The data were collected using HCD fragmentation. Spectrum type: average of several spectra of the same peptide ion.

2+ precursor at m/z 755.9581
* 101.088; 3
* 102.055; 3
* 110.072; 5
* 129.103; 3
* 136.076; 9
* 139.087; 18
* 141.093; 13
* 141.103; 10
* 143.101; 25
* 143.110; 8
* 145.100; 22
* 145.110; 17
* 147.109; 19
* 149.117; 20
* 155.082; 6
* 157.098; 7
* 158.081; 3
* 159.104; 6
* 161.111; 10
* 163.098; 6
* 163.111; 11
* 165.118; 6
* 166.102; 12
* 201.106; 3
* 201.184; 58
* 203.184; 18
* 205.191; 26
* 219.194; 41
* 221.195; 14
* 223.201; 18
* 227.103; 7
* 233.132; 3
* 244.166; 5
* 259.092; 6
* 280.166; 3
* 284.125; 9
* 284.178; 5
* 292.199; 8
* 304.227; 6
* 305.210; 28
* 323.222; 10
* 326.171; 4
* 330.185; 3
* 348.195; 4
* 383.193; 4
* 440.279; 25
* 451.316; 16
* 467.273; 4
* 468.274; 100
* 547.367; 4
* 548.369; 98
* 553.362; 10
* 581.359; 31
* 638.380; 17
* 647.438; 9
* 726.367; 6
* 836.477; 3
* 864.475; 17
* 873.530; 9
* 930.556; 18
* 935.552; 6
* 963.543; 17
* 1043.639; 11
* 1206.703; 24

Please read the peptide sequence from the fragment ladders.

The precursor ion at m/z 755.9581 carries charge 2+, so its neutral mass is 1509.902 Da.

y-ion ladder, read starting at the C-terminus, from H2O plus a proton (19.018):
y1 451.316: +432.298 = K(+304.21)
y2 548.369: +97.053 = P
y3 647.438: +99.069 = V
y5 873.530: +226.092 = a gap that may be E + P (this step gives no order)
y6 930.556: +57.026 = G
y7 1043.639: +113.083 = L/I
From the final y ion to the whole peptide (MH+): 467.27 = Y with the terminal +304.21

b ladder, starting at 1.007 for a proton, read from the N-terminus:
b1 468.274: +467.267 = Y with the terminal +304.21
b2 581.359: +113.085 = L/I
b3 638.380: +57.021 = G
b5 864.475: +226.095 = a gap that may be E + P (this step gives no order)
b6 963.543: +99.068 = V
Step from the final b ion to the whole peptide (MH+ - H2O): 529.36 = a gap that may be K(+304.21) + P (this step gives no order)

Partial sequence: (+304.21)-YLG[226.095]VPK(+304.21). I and L are not distinguished.

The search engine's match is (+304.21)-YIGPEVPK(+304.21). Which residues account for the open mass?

- PE: calculated 226.095, observed 226.095
The whole peptide comes to 1509.902 Da, against 1509.902 measured.

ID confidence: 0.99
Peak labels: 102.055 imm. E | 136.076 imm. Y | 155.082 internal GP | 227.103 internal PE | 284.125 internal GPE | 305.210 intact tag | 326.171 internal PEV | 383.193 internal GPEV | 440.279 a1 | 451.316 y1 | 468.274 b1 | 548.369 y2 | 553.362 a2 | 581.359 b2 | 638.380 b3 | 647.438 y3 | 836.477 a5 | 864.475 b5 | 873.530 y5 | 930.556 y6 | 935.552 a6 | 963.543 b6 | 1043.639 y7